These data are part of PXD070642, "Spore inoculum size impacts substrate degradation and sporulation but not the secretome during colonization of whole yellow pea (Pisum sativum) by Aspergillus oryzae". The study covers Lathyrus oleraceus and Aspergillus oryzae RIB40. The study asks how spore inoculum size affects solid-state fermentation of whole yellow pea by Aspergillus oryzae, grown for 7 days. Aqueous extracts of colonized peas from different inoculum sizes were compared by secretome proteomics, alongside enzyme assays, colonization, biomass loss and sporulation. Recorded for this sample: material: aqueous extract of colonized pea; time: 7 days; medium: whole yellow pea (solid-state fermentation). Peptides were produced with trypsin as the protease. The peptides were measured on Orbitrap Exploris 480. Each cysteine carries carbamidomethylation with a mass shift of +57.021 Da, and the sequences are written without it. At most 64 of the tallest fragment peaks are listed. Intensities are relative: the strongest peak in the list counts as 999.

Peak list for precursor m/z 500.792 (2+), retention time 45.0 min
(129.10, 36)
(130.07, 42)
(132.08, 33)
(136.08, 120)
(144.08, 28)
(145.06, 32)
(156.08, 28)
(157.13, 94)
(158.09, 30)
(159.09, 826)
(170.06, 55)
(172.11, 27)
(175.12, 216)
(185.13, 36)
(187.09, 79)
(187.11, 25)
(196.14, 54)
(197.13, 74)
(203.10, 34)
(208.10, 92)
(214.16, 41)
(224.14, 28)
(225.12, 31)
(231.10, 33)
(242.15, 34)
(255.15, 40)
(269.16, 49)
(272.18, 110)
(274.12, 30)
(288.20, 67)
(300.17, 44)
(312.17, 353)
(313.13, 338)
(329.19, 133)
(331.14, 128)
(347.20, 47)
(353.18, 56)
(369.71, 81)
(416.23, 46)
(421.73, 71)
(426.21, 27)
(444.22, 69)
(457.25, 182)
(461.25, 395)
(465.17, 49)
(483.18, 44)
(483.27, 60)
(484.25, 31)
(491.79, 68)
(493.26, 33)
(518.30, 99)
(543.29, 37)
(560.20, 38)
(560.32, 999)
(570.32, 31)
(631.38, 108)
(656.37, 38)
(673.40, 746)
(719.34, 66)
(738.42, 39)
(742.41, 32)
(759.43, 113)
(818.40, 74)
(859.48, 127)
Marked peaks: 175.12 = y1; 288.20 = y2; 518.30 = y4; 631.38 = y5; 759.43 = y6; 242.15 = b2; 158.09 = y1-NH3; 742.41 = y6-NH3; 224.14 = b2-H2O; 225.12 = b2-NH3; 353.18 = b3-NH3; 214.16 = a2; 491.79 = precursor-H2O++
Interpretation: QLQITEIR
Estimated probability: 80%